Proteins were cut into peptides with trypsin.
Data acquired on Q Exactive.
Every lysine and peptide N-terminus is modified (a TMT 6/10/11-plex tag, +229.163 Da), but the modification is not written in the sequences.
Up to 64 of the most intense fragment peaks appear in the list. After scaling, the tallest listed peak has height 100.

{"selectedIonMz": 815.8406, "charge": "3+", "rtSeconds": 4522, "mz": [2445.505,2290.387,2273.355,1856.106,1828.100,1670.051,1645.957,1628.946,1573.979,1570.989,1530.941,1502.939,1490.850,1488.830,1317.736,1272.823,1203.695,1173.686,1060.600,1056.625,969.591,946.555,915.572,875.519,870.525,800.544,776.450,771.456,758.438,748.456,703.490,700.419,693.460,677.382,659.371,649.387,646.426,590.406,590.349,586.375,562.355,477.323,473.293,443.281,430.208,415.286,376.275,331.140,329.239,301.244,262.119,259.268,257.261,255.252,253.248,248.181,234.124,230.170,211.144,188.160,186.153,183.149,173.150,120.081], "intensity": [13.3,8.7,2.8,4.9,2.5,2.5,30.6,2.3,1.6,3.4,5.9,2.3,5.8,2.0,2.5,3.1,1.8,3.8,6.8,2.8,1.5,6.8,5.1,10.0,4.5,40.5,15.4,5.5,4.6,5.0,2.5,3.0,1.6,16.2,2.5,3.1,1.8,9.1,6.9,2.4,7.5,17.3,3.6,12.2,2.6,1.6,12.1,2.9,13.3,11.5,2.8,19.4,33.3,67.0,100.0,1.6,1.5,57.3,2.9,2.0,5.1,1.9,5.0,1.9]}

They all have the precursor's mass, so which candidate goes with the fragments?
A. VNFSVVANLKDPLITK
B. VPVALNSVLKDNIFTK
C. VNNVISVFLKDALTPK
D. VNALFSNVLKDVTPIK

Best fit: A

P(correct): 0.99
Annotation:
376.275	y1
477.323	y2
590.406	y3
703.490	y4
800.544	y5
915.572	y6
1272.823	y7
693.460	y8^2+
1570.989	y10
1670.051	y11
329.239	b1
443.281	b2
590.349	b3
677.382	b4
776.450	b5
875.519	b6
946.555	b7
1060.600	b8
1173.686	b9
1530.941	b10
1645.957	b11
1856.106	b13
659.371	b4-18
758.438	b5-18
1628.946	b11-17
301.244	a1
415.286	a2
562.355	a3
649.387	a4
748.456	a5
1502.939	a10
1828.100	a13
2445.505	parent
183.149	int PL-28
211.144	int PL
234.124	int NF-28
262.119	int NF
473.293	int KD
586.375	int LKD
700.419	int NLKD
120.081	imm. F
230.170	tag ion